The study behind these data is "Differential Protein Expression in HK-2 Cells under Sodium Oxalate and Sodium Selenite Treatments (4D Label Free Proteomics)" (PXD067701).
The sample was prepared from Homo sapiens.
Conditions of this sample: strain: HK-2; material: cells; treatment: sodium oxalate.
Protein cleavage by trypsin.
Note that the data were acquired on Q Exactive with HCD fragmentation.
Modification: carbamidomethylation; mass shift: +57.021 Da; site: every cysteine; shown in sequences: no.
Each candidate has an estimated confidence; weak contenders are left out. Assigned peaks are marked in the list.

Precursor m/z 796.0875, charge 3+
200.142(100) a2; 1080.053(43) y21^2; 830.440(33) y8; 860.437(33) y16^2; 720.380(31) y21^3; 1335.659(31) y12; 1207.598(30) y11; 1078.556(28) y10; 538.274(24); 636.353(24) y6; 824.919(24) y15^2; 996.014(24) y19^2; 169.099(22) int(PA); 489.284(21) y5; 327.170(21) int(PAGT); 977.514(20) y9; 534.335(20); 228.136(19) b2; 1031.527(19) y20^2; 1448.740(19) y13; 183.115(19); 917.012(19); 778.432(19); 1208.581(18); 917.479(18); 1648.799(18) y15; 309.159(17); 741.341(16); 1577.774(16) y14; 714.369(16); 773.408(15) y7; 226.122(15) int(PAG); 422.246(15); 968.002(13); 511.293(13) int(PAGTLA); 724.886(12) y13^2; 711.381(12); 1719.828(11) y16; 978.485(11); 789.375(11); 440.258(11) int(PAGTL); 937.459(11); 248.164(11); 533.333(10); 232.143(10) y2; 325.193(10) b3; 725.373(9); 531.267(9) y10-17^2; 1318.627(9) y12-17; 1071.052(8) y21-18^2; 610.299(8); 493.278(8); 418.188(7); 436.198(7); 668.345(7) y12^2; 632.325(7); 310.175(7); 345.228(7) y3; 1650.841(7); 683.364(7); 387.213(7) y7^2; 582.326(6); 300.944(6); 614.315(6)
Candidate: NLPAGTLAAQ[+0.9840]LQETFGHFGSLGR (good)
Chemical formula: C106H164N30O33
Calculated monoisotopic mass: 2385.2077 Da
Precursor mass error: +13.8 ppm
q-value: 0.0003
From protein: Probable RNA-binding protein 19 (RBM19, Q9Y4C8)
Organism: Homo sapiens
Precursor neutral mass: 2385.241 Da